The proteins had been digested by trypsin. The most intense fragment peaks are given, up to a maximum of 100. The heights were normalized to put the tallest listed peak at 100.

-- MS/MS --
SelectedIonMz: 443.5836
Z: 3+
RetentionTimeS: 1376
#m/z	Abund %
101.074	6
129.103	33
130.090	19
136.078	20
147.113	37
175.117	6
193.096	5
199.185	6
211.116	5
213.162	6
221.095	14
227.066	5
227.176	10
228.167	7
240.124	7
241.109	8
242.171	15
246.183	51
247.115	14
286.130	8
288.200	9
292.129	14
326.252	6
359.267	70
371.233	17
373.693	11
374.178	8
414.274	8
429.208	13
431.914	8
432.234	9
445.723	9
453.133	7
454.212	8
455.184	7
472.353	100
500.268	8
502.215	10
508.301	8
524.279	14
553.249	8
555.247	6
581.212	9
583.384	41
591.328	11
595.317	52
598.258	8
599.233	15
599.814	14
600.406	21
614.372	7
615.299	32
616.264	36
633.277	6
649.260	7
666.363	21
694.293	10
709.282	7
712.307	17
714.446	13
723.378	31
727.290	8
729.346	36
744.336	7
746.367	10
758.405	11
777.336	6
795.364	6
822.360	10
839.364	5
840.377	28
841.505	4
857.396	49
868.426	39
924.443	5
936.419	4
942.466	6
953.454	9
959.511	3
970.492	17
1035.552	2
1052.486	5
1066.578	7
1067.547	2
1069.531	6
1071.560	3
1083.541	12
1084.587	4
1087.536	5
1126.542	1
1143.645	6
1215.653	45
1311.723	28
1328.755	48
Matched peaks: 147.113 (y1 +K), 246.183 (y2 +V), 359.267 (y3 +I), 472.353 (y4 +L), 600.406 (y5 +Q), 714.446 (y6 +N), 1087.536 (y9 +EED), 1215.653 (y10 +K), 371.233 (b3 +IKE), 500.268 (b4 +E), 615.299 (b5 +D), 729.346 (b6 +N), 857.396 (b7 +Q), 429.208 (b7++), 970.492 (b8 +L), 1083.541 (b9 +I), 129.103 (y1-H2O), 130.090 (y1-NH3), 228.167 (y4-NH3++), 583.384 (y5-NH3), 1069.531 (y9-H2O), 599.814 (y10-NH3++), 598.258 (b5-NH3), 712.307 (b6-NH3), 839.364 (b7-H2O), 840.377 (b7-NH3), 953.454 (b8-NH3), 1066.578 (b9-NH3), 1328.755 (precursor), 213.162 (IV internal), 227.176 (LI internal), 502.215 (KEED internal), 101.074 (Imm-Q)
Suggested sequence: IKEEDNQLIVK (confident)
Modified residues: none; Molecular formula: C58H101N15O20; Monoisotopic mass: 1327.7347 Da; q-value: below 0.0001; Neutral mass: 1327.729 Da; Order not shown by the fragments: none